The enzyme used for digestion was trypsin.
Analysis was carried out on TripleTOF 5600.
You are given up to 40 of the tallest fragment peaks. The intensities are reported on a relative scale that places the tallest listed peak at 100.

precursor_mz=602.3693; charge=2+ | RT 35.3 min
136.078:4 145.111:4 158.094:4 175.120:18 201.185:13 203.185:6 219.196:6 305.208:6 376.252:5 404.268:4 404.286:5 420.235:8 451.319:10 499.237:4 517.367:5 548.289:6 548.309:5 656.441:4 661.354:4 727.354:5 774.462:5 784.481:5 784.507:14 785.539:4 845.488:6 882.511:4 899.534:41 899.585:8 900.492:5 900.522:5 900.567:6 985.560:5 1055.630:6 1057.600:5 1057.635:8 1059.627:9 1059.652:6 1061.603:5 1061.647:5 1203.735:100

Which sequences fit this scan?
[iTRAQ8plex]-DQLLAAIR [0.98]

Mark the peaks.
mz,ion
158.09,y1-17
175.12,y1
305.21,intact tag
420.24,b1
548.29,b2
656.44,y6
774.46,b4
784.51,y7
845.49,b5
1203.74,p

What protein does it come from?
WH2 domain-containing protein (LMOD1, A0ABI7W838), residues 559 to 566.